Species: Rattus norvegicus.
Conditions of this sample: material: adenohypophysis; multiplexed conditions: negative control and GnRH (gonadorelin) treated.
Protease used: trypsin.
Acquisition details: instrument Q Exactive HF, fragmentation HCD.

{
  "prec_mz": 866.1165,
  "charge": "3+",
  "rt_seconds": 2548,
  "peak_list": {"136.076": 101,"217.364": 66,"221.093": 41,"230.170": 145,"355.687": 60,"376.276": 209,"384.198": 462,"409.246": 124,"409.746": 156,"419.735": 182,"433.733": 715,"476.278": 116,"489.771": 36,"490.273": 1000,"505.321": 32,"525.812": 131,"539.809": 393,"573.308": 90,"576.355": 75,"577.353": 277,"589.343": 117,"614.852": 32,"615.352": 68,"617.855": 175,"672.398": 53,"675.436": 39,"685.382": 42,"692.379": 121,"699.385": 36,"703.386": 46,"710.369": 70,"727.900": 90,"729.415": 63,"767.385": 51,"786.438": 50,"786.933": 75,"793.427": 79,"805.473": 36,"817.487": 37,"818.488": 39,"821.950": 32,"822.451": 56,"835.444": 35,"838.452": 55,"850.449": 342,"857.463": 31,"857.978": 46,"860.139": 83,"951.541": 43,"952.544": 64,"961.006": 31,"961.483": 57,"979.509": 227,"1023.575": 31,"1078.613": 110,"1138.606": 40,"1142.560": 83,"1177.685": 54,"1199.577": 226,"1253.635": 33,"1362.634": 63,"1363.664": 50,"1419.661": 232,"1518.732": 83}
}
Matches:
* (tmt)-DLDHGVLVVGYGYEGTDSNK(tmt) | high
Mods: a TMT 6/10/11-plex tag on the N-terminus and a TMT 6/10/11-plex tag on K20 | Calculated mass: 2595.3222 Da | Explained intensity: 70% | Bonds covered: 15 of 19 | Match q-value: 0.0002 | Precursor neutral mass: 2595.328 Da | Residues the ladder does not order: D1-D3, Y13-E14, S18-N19
Peak identities:
imm(Y): 136.076
internal GY: 221.093
whole tag: 230.170
b4 2+: 355.687
y1: 376.276
b5 2+: 384.198
b6 2+: 433.733
b7 2+: 490.273
b8 2+: 539.809
b3: 573.308
y3: 577.353
b9 2+: 589.343
b10 2+: 617.855
y4: 692.379
b11 2+: 699.385
b4: 710.369
b12 2+: 727.900
b5: 767.385
y5: 793.427
y6: 850.449
y7-H2O: 961.483
b8: 1078.613
y8: 1142.560
b9: 1177.685
y9: 1199.577
y10: 1362.634
y11: 1419.661
y12: 1518.732